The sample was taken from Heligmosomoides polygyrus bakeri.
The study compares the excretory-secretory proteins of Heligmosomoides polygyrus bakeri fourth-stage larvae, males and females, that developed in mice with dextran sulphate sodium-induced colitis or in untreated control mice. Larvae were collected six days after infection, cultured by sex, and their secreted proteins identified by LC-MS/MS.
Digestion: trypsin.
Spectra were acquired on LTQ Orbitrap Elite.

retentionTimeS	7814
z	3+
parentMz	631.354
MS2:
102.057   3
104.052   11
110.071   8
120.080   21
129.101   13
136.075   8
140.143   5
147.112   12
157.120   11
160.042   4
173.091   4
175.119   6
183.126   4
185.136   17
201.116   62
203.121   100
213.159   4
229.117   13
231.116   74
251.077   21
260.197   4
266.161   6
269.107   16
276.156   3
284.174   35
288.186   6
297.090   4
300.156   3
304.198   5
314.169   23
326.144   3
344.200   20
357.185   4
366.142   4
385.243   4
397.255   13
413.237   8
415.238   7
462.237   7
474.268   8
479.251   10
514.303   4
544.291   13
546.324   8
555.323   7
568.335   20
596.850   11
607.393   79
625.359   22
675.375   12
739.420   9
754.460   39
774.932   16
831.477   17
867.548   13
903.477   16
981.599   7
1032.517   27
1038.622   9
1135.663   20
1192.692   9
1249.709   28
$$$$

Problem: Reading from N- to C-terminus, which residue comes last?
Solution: It is lysine (K).

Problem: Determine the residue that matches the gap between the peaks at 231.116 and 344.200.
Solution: Gap of 113.084 observed, consistent with residue mass 113.084 for leucine or isoleucine (L/I).

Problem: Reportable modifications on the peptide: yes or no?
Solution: No reportable modification.

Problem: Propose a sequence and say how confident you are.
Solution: MVIAEVGGPGNLFPIIHK [99%]

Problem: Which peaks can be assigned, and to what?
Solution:
203.121,a2+
607.393,y5+
231.116,b2+
754.460,y6+
284.174,y2+
1249.709,y12+
314.169,internal IAE
625.359,y12++
120.080,imm(F)
1135.663,y10+
344.200,b3+
568.335,y10++
831.477,y16++
774.932,y15++
544.291,b5+
397.255,y3+
867.548,y7+
229.117,internal EV
129.101,y1-H2O+
147.112,y1+
596.850,y11++
104.052,imm(M)
1192.692,y11+
739.420,y14++
1038.622,y9+
110.071,imm(H)
415.238,b4+
981.599,y8+
266.161,y2-H2O+
304.198,y5++
213.159,internal VI
102.057,imm(E)
300.156,internal AEV
326.144,internal GPGN

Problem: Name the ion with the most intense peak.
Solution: At m/z 203.121 the ion is a2+, which denotes the first 2 residues (MV), charge 1+, minus CO.

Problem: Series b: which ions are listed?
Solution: b2, b3, b4 and b5.

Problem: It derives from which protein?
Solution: DUF1907 domain-containing protein (A0A183GN12), residues 33 to 50 (other genes whose proteins hold it: 1).

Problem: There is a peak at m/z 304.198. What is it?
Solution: For m/z 304.198, the assignment is y5++: the last 5 residues (PIIHK), charge 2+.